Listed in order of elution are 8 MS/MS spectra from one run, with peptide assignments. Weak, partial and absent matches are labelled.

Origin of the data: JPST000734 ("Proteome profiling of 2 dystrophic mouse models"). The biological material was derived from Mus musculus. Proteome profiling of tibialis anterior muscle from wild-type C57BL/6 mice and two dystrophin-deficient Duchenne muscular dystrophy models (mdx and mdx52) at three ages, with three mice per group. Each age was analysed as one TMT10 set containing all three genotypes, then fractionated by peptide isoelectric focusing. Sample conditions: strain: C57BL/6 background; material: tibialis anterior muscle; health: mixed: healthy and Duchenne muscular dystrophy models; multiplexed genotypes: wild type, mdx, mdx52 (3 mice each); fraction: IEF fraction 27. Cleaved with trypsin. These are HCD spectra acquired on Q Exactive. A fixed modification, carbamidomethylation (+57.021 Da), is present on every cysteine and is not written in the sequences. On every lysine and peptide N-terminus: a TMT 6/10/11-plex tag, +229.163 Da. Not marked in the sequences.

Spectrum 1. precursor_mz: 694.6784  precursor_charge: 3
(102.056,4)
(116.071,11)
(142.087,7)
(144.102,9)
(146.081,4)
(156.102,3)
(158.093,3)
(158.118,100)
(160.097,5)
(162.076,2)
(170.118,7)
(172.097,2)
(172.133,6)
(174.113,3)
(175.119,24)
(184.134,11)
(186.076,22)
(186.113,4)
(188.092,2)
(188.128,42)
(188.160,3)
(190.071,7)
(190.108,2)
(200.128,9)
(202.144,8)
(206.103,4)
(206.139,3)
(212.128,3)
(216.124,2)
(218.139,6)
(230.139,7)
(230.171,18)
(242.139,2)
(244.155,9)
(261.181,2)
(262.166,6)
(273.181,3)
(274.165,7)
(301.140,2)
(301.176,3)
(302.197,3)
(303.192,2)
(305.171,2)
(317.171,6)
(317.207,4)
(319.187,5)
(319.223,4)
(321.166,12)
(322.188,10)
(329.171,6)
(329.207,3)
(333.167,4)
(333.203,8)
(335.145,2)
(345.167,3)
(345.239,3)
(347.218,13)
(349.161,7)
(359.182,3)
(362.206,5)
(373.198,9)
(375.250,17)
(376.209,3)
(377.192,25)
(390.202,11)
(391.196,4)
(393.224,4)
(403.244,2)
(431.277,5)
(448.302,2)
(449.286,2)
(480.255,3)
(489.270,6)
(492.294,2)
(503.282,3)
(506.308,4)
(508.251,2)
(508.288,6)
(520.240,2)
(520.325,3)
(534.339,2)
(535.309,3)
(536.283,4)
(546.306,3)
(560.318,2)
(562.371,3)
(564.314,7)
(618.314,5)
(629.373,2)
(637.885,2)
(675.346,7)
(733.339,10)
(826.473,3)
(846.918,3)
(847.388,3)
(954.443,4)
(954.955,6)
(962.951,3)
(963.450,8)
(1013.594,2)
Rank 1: CVEDNTEQKETDR
Assignment confidence: highly likely
Competing matches: none
What each peak is:
imm E 102.056
y1-NH3+ 158.093
y1+ 175.119
intact tag 230.171
a1+ 362.206
b1+ 390.202
y3+ 391.196
b2+ 489.270
y6++ 503.282
y4+ 520.240
b3+ 618.314
y9++ 675.346
b4+ 733.339
y12++ 846.918
b5+ 847.388

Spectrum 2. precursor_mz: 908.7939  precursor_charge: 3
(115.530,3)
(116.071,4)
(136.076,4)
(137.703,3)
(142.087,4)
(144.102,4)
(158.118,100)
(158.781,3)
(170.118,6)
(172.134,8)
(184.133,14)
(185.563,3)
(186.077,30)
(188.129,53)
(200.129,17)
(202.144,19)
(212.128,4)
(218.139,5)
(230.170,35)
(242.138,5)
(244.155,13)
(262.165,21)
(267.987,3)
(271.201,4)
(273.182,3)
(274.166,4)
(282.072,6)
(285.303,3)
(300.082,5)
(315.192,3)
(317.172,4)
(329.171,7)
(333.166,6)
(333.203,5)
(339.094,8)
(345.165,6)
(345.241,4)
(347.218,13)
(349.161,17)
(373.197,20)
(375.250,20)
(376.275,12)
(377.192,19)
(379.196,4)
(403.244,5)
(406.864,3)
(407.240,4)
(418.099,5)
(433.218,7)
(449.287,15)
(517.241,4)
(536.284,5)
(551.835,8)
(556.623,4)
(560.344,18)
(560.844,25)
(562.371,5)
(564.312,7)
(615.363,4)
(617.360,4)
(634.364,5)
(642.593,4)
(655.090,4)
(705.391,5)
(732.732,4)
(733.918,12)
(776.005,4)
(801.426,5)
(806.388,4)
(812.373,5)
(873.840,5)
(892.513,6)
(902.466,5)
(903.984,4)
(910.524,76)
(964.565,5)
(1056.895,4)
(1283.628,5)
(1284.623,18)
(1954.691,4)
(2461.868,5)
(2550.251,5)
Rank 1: none found

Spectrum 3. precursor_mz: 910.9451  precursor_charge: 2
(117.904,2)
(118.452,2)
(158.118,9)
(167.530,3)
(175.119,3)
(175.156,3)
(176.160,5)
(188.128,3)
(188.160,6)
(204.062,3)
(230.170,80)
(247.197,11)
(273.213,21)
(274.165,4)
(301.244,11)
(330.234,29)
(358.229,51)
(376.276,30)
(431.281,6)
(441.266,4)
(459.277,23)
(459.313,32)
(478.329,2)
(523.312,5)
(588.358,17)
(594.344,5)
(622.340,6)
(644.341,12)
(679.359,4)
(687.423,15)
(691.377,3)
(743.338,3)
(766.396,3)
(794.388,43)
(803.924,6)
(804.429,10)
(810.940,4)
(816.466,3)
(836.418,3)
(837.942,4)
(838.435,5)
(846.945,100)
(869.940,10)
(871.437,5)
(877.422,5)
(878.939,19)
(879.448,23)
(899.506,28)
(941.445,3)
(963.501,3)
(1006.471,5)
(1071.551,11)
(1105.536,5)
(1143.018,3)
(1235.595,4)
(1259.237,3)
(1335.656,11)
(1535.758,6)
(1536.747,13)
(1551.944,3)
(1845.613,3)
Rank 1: QTYGDM[+15.9949]EVEM[+15.9949]K
Assignment confidence: more likely than not
Competing matches: none
What each peak is:
intact tag 230.170
a1+ 330.234
b1+ 358.229
y1+ 376.276
a2+ 431.281
b2-H2O+ 441.266
b2+ 459.277
y2-CH4SO+ 459.313
y2+ 523.312
y3-CH4SO+ 588.358
a3+ 594.344
b3+ 622.340
b4+ 679.359
y4-CH4SO+ 687.423
a5+ 766.396
b5+ 794.388
y5-CH4SO+ 816.466
b6-CH4SO+ 877.422
precursor-CH4SO++ 878.939
precursor-CH4SO++ isotope 879.448
y6-CH4SO+ 963.501
b7-CH4SO+ 1006.471
b8-CH4SO+ 1105.536

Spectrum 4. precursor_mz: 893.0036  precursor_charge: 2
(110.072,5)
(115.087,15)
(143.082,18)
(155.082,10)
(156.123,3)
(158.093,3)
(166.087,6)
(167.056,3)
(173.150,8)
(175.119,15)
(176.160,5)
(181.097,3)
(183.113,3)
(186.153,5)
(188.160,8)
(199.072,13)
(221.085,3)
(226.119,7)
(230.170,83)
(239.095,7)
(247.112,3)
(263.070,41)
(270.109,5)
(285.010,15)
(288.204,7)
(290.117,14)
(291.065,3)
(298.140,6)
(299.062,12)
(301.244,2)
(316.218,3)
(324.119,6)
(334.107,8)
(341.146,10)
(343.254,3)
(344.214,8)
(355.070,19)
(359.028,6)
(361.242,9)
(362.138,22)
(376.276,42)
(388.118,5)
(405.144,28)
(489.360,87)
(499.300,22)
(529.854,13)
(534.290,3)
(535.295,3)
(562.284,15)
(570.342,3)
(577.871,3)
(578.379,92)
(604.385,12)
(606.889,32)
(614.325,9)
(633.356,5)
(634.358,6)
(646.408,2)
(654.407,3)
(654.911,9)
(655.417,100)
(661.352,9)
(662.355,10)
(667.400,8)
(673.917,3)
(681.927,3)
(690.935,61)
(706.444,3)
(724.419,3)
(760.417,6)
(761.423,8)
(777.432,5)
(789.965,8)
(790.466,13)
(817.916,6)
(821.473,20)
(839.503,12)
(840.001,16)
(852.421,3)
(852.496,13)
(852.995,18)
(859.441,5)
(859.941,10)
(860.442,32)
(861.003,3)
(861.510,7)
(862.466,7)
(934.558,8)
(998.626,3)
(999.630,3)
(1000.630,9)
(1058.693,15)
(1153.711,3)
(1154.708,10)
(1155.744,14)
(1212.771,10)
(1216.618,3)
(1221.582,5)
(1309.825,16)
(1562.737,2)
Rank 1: no confident match

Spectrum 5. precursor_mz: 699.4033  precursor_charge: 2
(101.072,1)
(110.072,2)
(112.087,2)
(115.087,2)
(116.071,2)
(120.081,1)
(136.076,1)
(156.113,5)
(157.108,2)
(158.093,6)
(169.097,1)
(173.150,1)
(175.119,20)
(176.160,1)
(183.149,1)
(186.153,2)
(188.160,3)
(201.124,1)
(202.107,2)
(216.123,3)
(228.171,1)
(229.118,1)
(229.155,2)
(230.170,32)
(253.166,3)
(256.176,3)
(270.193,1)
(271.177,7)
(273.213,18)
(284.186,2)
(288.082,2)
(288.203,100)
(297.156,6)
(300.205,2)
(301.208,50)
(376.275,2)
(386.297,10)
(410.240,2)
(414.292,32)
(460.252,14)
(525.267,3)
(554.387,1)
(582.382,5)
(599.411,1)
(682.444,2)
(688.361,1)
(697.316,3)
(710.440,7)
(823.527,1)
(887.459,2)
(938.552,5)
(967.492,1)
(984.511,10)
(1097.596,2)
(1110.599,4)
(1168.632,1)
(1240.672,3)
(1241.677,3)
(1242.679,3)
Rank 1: ALPAQLDGDLR
Assignment confidence: almost certain
Competing matches: none
What each peak is:
imm Q 101.072
imm R-NH3 112.087
y1-H2O+ 157.108
y1-NH3+ 158.093
PA internal 169.097
y1+ 175.119
LD-CO internal 201.124
LD internal 229.118
intact tag 230.170
y2-H2O+ 270.193
y2-NH3+ 271.177
a1+ 273.213
DGD internal 288.082
y2+ 288.203
PAQ internal 297.156
b1+ 301.208
a2+ 386.297
LPAQ internal 410.240
b2+ 414.292
y4+ 460.252
PAQLD internal 525.267
a4+ 554.387
b4+ 582.382
a5+ 682.444
y6+ 688.361
b5+ 710.440
b6+ 823.527
y8+ 887.459
b7+ 938.552
y9-NH3+ 967.492
y9+ 984.511
y10+ 1097.596
b9+ 1110.599

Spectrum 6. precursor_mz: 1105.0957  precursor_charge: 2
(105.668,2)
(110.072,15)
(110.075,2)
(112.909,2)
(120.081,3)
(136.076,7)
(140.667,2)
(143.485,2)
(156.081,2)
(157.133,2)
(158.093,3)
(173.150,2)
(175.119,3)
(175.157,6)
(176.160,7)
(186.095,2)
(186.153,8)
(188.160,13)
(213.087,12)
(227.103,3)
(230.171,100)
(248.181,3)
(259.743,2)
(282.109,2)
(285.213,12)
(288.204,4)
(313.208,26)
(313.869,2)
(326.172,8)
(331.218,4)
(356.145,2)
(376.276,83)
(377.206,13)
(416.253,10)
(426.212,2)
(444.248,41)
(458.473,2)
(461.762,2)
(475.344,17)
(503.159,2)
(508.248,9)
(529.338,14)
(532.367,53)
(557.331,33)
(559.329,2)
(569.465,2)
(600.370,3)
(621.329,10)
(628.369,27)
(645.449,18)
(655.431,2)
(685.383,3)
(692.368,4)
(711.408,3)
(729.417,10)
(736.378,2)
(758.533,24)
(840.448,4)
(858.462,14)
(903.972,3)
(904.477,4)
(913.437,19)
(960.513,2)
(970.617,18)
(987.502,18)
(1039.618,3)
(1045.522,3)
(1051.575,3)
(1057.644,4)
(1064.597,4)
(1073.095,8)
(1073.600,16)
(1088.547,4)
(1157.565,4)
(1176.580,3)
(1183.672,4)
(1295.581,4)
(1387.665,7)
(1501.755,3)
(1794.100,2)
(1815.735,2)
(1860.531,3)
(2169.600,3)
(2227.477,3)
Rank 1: M[+15.9949]MLATEETSPDLIGVK
Assignment confidence: almost certain
Competing matches: none
What each peak is:
intact tag 230.171
PDL internal 326.172
y1+ 376.276
b1+ 377.206
b2-CH4SO+ 444.248
y2+ 475.344
b2+ 508.248
y3+ 532.367
b3-CH4SO+ 557.331
b3+ 621.329
b4-CH4SO+ 628.369
y4+ 645.449
b4+ 692.368
b5-CH4SO+ 729.417
y5+ 758.533
b6-CH4SO+ 858.462
y7+ 970.617
b7-CH4SO+ 987.502
y8+ 1057.644
precursor-CH4SO++ 1073.095
precursor-CH4SO++ isotope 1073.600
b8-CH4SO+ 1088.547
b11-CH4SO+ 1387.665

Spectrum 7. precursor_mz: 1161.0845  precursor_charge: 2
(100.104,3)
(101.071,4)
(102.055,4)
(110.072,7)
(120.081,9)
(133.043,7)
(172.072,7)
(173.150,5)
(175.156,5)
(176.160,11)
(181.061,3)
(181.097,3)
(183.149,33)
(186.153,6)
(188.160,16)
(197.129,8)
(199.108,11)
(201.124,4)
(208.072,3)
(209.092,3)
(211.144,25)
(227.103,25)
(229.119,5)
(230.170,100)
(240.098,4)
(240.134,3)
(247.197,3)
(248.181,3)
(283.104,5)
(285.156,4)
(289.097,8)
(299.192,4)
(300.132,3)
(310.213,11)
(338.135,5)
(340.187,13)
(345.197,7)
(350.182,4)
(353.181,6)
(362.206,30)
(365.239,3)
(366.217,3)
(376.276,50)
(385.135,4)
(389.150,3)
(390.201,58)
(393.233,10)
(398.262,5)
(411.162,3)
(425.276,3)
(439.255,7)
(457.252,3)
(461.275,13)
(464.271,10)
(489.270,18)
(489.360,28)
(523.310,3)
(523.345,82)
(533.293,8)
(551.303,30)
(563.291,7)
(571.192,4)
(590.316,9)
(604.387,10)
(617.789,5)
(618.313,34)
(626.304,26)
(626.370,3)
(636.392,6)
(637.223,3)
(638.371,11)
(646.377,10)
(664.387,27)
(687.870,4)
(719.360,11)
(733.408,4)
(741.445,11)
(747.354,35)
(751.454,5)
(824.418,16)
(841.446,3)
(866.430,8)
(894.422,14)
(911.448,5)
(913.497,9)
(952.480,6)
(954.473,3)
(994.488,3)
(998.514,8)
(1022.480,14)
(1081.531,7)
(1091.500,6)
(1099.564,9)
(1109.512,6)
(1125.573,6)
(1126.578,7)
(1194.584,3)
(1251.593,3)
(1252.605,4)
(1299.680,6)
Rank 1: CVEEFQSLTSCLDFK
Assignment confidence: almost certain
Competing matches: none
What each peak is:
imm Q 101.071
imm E 102.055
imm F 120.081
imm C(cam) 133.043
intact tag 230.170
a1+ 362.206
y1+ 376.276
CLD internal 389.150
b1+ 390.201
a2+ 461.275
b2+ 489.270
y2+ 523.345
a3+ 590.316
b3+ 618.313
y3+ 638.371
a4+ 719.360
b4+ 747.354
y4+ 751.454
a5+ 866.430
b5+ 894.422
a6+ 994.488
y6+ 998.514
b6+ 1022.480
b7-H2O+ 1091.500
y7+ 1099.564
b7+ 1109.512
y9+ 1299.680

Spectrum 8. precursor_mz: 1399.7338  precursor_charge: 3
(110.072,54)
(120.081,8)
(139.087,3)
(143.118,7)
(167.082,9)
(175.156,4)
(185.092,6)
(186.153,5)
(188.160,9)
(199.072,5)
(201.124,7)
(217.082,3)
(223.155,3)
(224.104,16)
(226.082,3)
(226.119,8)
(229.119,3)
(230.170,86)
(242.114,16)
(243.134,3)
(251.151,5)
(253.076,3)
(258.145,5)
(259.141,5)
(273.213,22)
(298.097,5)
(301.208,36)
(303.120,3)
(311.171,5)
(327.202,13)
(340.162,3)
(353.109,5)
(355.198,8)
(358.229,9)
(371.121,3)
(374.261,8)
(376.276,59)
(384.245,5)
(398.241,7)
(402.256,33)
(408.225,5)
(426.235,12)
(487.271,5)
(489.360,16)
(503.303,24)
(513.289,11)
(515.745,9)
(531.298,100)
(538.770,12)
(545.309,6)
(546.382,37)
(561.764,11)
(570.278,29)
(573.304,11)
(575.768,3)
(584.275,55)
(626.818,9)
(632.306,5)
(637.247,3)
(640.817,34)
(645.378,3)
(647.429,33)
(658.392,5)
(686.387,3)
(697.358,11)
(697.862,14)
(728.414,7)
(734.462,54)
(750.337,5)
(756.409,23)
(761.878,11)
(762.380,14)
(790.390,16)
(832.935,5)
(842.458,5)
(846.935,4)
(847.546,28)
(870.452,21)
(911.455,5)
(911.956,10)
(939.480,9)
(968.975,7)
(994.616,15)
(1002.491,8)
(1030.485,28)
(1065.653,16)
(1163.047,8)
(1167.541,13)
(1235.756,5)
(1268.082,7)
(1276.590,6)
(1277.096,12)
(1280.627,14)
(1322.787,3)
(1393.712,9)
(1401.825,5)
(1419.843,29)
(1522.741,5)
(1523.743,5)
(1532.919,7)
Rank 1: ATEPQNCHLIEGLENGSEDIDILPSGLAFISTGLK
Assignment confidence: almost certain
Competing matches: none
What each peak is:
imm H 110.072
imm F 120.081
PS-H2O internal 167.082
PS internal 185.092
SE-H2O internal 199.072
IS internal 201.124
SE internal 217.082
HL-CO internal 223.155
PSG-H2O internal 224.104
PQ internal 226.119
DI internal 229.119
intact tag 230.170
PSG internal 242.114
IE internal 243.134
HL internal 251.151
SGL internal 258.145
a1+ 273.213
CH internal 298.097
b1+ 301.208
PQN internal 340.162
LPSG internal 355.198
a2+ 374.261
y1+ 376.276
b2-H2O+ 384.245
b2+ 402.256
PSGLA internal 426.235
y2+ 489.360
a3+ 503.303
b3-H2O+ 513.289
b3+ 531.298
y3+ 546.382
PSGLAF internal 573.304
b8-NH3++ 575.768
b8++ 584.275
b9-NH3++ 632.306
PQNCH internal 637.247
b9++ 640.817
y4+ 647.429
b10++ 697.358
b10++ isotope 697.862
a5+ 728.414
y5+ 734.462
PQNCHL internal 750.337
b5+ 756.409
b11++ 761.878
b11++ isotope 762.380
b12++ 790.390
a6+ 842.458
b13++ 846.935
y6+ 847.546
b6+ 870.452
b14++ 911.455
b14++ isotope 911.956
y7+ 994.616
a7+ 1002.491
b7+ 1030.485
y8+ 1065.653
b8+ 1167.541
y10+ 1235.756
b21-NH3++ 1268.082
b21++ 1276.590
b21++ isotope 1277.096
b9+ 1280.627
y11+ 1322.787
b10+ 1393.712
y12-H2O+ 1401.825
y12+ 1419.843
b11+ 1522.741
b11+ isotope 1523.743
y13+ 1532.919